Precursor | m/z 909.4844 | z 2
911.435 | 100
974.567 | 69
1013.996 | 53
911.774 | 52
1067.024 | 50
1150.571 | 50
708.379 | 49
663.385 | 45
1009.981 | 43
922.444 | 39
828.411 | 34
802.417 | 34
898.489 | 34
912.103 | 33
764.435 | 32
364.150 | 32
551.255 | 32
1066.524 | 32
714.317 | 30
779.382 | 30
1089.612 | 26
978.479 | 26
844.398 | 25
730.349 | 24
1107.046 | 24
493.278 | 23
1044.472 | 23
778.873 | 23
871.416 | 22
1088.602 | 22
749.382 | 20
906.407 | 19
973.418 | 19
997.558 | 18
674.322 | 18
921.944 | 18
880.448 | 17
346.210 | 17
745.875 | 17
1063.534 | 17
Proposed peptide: TILC[Carbamidomethyl]NQNPLTGLFAAGK - confident, 99%
Mods: carbamidomethylation on C4 | Formula: C80H132N22O24S | Theoretical neutral mass: 1816.9506 Da | Share of listed intensity explained: 26% | Backbone bonds with an ion: 8 of 16 | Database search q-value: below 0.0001
Peak assignments:
* 974.567 = y10
* 663.385 = y7
* 802.417 = y15++
* 764.435 = y8
* 1089.612 = y11 isotope
* 844.398 = b7
* 730.349 = b6
* 493.278 = y5
* 1088.602 = y11
* 346.210 = y4
* 745.875 = y14++

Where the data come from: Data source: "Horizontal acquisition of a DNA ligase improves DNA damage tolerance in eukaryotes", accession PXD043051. organism=Adineta vaga. Sample details: material: whole animal soluble protein extract. The protein sample was treated with trypsin for digestion. For these measurements the instrument was timsTOF Pro.